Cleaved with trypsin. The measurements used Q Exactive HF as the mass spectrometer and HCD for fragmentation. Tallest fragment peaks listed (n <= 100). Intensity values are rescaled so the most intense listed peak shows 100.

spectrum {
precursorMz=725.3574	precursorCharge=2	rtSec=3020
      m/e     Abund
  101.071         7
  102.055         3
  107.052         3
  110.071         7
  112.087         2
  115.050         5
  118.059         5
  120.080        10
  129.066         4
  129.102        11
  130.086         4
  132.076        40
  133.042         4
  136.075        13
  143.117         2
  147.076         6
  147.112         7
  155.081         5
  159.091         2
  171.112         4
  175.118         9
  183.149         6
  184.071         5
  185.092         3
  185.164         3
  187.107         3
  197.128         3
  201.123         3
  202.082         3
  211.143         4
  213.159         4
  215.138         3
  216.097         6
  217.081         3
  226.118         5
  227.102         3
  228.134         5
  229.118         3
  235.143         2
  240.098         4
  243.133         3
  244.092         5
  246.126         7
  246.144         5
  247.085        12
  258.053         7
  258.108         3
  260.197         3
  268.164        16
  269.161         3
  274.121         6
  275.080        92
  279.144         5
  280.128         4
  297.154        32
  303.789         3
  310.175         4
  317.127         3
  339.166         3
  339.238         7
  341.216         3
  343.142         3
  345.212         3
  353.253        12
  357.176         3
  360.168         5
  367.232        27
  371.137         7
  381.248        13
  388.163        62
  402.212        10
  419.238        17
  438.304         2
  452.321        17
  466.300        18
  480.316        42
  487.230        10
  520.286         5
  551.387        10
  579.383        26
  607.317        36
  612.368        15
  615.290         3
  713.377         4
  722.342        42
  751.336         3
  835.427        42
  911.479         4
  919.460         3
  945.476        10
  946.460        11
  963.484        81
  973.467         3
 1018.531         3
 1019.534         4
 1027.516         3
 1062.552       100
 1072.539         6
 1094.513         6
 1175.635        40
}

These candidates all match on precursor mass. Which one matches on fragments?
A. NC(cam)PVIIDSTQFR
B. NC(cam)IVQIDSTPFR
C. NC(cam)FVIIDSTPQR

Answer: B, NC(cam)IVQIDSTPFR. How many b and y ions does each candidate match? 3 for A, 13 for B and 3 for C.

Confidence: 99%
Ion assignments:
ion	m/z
Imm-Q	101.071
Imm-R-NH3	112.087
Imm-F	120.080
Imm-C(cam)	133.042
y1+	175.118
internal IV-CO	185.164
internal ID-CO	201.123
internal IV	213.159
internal VQ	228.134
internal ID	229.118
internal C(cam)I-CO	246.126
a2+	247.085
b2-NH3+	258.053
internal C(cam)I	274.121
b2+	275.080
internal IVQ	341.216
internal QID	357.176
a3+	360.168
b3-NH3+	371.137
b3+	388.163
y3-NH3+	402.212
y3+	419.238
b4+	487.230
y4+	520.286
y5+	607.317
b5+	615.290
y6+	722.342
y7+	835.427
y8-H2O+	945.476
y8-NH3+	946.460
y8+	963.484
y9+	1062.552
y10+	1175.635